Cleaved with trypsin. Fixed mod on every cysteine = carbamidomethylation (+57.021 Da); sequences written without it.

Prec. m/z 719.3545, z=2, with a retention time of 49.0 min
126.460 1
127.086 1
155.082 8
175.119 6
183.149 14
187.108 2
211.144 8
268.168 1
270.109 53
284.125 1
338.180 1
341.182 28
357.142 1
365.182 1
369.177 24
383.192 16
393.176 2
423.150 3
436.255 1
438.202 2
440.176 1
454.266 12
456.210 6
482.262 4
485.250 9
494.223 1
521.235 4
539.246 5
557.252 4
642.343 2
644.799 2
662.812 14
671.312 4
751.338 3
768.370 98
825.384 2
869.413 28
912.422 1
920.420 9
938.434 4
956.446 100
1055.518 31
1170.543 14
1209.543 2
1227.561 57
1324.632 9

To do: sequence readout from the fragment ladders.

Charge 2+ and m/z 719.3545 put the neutral mass of the precursor at 1436.694 Da.

For the y series, read from the C-terminus and start from water plus a proton (19.018):
y1 175.119: +156.101 = R
y2 338.180: +163.061 = Y
y3 485.250: +147.070 = F
y ion 671.312: +186.062 = tentatively W, or A + D, or E + G, order unknown
y ion 768.370: +97.058 = P
y ion 869.413: +101.043 = T
y ion 956.446: +87.033 = S
y ion 1055.518: +99.072 = V
y ion 1170.543: +115.025 = D
y ion 1227.561: +57.018 = G
y ion 1324.632: +97.071 = P
From the last y ion to the intact peptide (MH+): 113.07 = L/I

b ions, from the N-terminus, starting at a proton (1.007):
b2 211.144: +210.137 = tentatively L/I + P, order unknown
b3 268.168: +57.024 = G
b4 383.192: +115.024 = D
b5 482.262: +99.070 = V

These singly charged ions give only part of the sequence: LPGDVSTP(186.062 Da)FYR. Read L as L or I.

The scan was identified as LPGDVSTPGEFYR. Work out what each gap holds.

- GE: calculated 186.064, observed 186.062
Its calculated mass is 1436.694 Da, and the precursor gives 1436.694.

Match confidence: 0.99
Marked peaks: internal PG-CO at 127.086 | internal PG at 155.082 | y(1) at 175.119 | a(2) at 183.149 | internal VS at 187.108 | b(2) at 211.144 | b(3) at 268.168 | internal PGD at 270.109 | internal PGE at 284.125 | y(2) at 338.180 | b(4)-H2O at 365.182 | internal PGDV at 369.177 | b(4) at 383.192 | a(5) at 454.266 | internal PGDVS at 456.210 | b(5) at 482.262 | y(3) at 485.250 | internal PGDVST at 557.252 | y(12)(2+) at 662.812 | y(5) at 671.312 | y(6)-NH3 at 751.338 | y(6) at 768.370 | y(7) at 869.413 | y(8)-H2O at 938.434 | y(8) at 956.446 | y(9) at 1055.518 | y(10) at 1170.543 | y(11)-H2O at 1209.543 | y(11) at 1227.561 | y(12) at 1324.632